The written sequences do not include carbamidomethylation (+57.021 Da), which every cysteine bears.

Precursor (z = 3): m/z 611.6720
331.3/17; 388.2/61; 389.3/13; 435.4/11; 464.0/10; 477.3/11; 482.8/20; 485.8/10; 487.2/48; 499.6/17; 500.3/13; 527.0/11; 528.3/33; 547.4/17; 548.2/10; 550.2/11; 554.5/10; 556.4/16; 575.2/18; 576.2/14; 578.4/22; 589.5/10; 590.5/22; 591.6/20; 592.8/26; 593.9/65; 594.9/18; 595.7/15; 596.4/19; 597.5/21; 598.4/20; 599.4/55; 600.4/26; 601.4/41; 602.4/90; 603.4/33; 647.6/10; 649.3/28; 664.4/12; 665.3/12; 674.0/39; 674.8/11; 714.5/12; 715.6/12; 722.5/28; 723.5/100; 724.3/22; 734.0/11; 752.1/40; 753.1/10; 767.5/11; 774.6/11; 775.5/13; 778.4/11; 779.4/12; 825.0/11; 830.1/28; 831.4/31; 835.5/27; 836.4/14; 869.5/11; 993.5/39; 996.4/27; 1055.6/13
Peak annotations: 331.3 [y3], 388.2 [y4], 389.3 [y4 iso1], 435.4 [b8²⁺], 482.8 [y9²⁺], 487.2 [y5], 528.3 [b10²⁺], 556.4 [y10²⁺], 674.0 [b12²⁺], 722.5 [b7], 723.5 [b13²⁺], 752.1 [b14²⁺], 778.4 [y7], 830.1 [b16²⁺], 835.5 [y8], 836.4 [y8 iso1], 869.5 [b8], 1055.6 [b10]
Interpretation: ANLKPVVFEGYQVGGVR
Confidence: 99%
Modified residues: none
Formula: C84H133N23O23
Error: -0.2 ppm
Matched intensity: 36%
Backbone bonds with an ion: 8 of 16
From protein: Thioredoxin reductase (KP509_27G030200, A0A8T2RGV3)
Organism: Ceratopteris richardii
Residues the ladder does not order: A1-V7, Y11-Q12, G15-V16

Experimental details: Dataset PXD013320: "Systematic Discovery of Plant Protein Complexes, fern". Origin (species): Ceratopteris richardii. Conditions of this sample: run type: fraction series; material: frond extract; extract: native extract, size exclusion chromatography. enzyme=trypsin. MS used: Orbitrap Fusion. The fragment scans are low resolution (about ±0.5 m/z).